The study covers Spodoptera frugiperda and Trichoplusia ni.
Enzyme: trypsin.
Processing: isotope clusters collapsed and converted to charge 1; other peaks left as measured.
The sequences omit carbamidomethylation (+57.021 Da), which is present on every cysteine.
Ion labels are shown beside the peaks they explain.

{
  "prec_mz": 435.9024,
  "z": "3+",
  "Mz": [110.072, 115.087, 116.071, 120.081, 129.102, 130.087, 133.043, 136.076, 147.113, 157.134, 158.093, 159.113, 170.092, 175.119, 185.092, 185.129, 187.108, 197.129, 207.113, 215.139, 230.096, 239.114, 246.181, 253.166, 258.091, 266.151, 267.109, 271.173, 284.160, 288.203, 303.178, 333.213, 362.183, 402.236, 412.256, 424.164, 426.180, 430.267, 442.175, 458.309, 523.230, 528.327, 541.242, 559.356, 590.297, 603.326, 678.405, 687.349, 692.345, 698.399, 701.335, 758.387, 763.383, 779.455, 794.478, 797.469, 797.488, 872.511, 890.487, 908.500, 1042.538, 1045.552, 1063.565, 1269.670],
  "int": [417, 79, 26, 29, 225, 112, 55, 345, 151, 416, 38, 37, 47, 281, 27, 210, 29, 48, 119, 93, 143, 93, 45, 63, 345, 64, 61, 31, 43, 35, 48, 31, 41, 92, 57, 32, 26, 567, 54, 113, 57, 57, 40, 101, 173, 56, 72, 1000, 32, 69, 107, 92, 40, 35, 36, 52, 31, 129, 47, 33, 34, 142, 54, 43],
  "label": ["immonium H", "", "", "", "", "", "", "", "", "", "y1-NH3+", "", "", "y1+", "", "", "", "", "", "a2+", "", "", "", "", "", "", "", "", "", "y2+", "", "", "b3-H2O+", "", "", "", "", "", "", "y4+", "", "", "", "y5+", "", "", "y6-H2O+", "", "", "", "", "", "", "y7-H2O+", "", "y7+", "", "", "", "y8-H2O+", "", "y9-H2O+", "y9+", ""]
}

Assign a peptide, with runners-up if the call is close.
ELHETHTGLLR - high, 99%

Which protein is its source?
SFRICE_000290 (SFRICE_000290, A0A2H1VA85, Spodoptera frugiperda), residues 312 to 322; the same sequence is also encoded elsewhere (other genes: 2).